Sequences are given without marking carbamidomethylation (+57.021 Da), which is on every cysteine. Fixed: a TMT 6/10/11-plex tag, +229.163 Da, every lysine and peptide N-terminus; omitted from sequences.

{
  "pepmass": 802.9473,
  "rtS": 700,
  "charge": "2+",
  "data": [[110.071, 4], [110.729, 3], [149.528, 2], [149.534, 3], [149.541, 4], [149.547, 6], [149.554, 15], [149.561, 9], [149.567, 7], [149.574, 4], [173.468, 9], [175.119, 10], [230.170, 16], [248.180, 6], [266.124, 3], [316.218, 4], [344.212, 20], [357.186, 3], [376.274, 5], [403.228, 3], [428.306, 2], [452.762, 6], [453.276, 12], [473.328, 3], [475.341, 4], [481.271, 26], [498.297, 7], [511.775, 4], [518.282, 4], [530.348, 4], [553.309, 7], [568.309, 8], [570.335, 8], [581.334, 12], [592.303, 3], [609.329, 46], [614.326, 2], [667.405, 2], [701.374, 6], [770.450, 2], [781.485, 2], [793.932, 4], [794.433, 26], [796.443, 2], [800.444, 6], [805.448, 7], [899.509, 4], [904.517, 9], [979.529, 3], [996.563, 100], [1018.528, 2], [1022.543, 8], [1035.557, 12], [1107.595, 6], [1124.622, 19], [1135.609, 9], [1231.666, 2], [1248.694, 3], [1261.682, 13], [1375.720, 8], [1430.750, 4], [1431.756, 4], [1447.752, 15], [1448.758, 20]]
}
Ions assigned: [(175.119, "y1 +R"), (570.335, "y5"), (701.374, "y6 +M"), (800.444, "y7 +V"), (899.509, "y8 +V"), (996.563, "y9 +P"), (1124.622, "y10 +Q"), (1261.682, "y11 +H"), (344.212, "b1 +N"), (481.271, "b2 +H"), (609.329, "b3 +Q"), (805.448, "b5 +PV"), (904.517, "b6 +V"), (452.762, "b6^2+"), (1035.557, "b7 +M"), (518.282, "b7^2+"), (357.186, "y3-NH3"), (553.309, "y5-NH3"), (979.529, "y9-NH3"), (1107.595, "y10-NH3"), (592.303, "b3-NH3"), (1018.528, "b7-NH3"), (316.218, "a1"), (453.276, "a2"), (581.334, "a3"), (794.433, "p-NH3^2+"), (266.124, "int(HQ)"), (110.071, "H immonium"), (230.170, "cleaved tag")]
Matches:
1. NHQPVVMPVAQR (secure)
Molecular formula: C67[13C]4H118N21[15N]O18S
Error: -1.2 ppm
Intensity explained: 67%
Bonds covered: 8 of 11
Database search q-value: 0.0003
Taxon: Chaetomium thermophilum
Precursor neutral mass: 1603.880 Da
Residues whose order the peaks leave open: P8-Q11

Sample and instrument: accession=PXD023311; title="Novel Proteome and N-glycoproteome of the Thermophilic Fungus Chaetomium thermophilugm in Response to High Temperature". Sample from Thermochaetoides thermophila. Sample details: strain: CGMCC 3.17990; material: mycelium; medium: CCM medium; time: 3 days growth; temperature: 30, 50 and 55 °C mixed in one TMT set; fraction: 18. Digestion enzyme: trypsin. The instrument was Q Exactive Plus, and the fragmentation method was HCD.